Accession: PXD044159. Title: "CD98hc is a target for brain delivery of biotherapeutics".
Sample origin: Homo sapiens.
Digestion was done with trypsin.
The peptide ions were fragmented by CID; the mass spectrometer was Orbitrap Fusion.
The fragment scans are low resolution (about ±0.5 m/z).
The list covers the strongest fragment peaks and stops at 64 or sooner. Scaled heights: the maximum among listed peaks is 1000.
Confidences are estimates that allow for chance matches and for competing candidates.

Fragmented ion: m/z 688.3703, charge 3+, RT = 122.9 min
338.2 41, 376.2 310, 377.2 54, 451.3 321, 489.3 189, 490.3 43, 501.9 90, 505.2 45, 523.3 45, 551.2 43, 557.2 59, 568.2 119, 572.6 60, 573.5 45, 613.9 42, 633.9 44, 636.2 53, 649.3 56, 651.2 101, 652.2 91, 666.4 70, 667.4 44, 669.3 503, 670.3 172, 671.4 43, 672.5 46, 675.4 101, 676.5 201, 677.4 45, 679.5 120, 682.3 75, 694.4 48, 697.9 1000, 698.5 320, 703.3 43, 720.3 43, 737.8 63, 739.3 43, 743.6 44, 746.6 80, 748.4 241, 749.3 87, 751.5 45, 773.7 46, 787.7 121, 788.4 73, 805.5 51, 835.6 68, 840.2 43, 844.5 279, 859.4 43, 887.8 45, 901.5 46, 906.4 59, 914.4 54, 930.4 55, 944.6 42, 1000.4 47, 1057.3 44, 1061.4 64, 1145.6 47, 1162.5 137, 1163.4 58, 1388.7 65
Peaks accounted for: 376.2 y1, 489.3 y2, 675.4 y3, 338.2 y3(2+), 901.5 y5, 451.3 y5(2+), 501.9 y6(2+), 649.3 y9(2+), 697.9 y10(2+), 748.4 y11(2+), 568.2 b6, 669.3 b7, 1061.4 b11, 1162.5 b12, 1388.7 b14, 787.7 b15(2+), 844.5 b16(2+), 551.2 b6-NH3, 651.2 b7-H2O, 377.2 y1+i, 490.3 y2+i, 670.3 b7+i, 1163.4 b12+i
Rank 1: DGPNALTPPPTTPEWIK[TMT6plex] (confident, 99%)
Molecular formula: C92[13C]4H148N21[15N]O28
Monoisotopic mass: 2062.0938 Da
Precursor mass error: -2.3 ppm
Explained intensity: 61%
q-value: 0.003
Protein's organism: Homo sapiens
Measured neutral mass: 2062.089 Da
Order taken from the database: D1-L6, P9-T11, P13-E14